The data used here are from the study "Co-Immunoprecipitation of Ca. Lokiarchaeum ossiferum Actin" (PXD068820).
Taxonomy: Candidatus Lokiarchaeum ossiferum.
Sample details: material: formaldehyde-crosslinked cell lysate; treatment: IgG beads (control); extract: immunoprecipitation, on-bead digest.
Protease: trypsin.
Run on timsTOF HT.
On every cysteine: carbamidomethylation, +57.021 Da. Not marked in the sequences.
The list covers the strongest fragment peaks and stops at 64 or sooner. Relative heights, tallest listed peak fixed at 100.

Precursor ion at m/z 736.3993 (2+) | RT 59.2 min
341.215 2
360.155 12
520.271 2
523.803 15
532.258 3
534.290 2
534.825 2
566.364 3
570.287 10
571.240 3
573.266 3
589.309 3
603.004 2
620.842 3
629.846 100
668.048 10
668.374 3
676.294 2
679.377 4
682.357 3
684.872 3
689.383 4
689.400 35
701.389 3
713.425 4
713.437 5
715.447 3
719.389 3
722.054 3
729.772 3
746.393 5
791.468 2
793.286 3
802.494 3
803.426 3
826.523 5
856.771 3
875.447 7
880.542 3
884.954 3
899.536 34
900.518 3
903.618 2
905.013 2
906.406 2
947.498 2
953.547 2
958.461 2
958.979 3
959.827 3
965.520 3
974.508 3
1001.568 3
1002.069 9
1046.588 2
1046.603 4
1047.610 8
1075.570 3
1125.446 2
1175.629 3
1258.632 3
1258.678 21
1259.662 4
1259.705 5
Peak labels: 629.846: y11^2+, 689.400: y6, 899.536: y8, 1258.678: y11, 523.803: y9^2+, 360.155: int. PDF, 1046.603: y9, 679.377: y12^2+, 573.266: b5, 802.494: y7, 620.842: y11-H2O^2+
Best match: NVPDFPIPGIQFK (99%)
Modifications: none
Molecular formula: C71H106N16O18
Theoretical neutral mass: 1470.7871 Da
Share of listed intensity explained: 56%
Bonds covered: 6 of 12
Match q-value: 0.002
Source protein: Adenine phosphoribosyltransferase (apt, A0ABY6HSH9)
Residues: 10-22
Residues the ladder does not order: P3-D4, P8-K13